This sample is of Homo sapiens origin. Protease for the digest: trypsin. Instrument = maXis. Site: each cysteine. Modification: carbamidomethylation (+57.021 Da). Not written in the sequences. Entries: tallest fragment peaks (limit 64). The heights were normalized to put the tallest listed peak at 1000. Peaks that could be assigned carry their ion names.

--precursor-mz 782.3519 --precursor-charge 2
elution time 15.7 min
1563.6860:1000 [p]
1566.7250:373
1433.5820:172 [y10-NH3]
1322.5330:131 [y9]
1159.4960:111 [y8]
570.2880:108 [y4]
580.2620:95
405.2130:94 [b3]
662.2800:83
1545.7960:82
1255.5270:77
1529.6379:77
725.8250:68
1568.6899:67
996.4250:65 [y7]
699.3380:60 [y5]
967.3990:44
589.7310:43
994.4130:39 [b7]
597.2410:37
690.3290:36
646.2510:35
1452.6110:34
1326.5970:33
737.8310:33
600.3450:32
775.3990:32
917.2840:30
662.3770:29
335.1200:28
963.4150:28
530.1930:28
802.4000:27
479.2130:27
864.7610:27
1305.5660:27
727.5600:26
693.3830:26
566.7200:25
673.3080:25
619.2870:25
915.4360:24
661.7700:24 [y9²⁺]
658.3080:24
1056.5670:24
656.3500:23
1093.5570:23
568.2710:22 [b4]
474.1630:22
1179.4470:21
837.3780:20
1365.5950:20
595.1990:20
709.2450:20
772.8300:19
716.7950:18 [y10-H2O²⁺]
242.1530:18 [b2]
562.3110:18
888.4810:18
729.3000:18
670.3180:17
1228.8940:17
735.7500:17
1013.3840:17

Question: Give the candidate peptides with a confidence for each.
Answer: IQYYCHEPYYK [very high, 99%]

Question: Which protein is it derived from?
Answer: Complement C1r subcomponent (C1R, P00736), residues 402 to 412.

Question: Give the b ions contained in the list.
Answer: b2, b3, b4 and b7.

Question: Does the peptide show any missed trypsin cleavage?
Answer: Zero missed sites.

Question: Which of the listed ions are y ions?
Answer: y4, y5, y7, y8 and y9.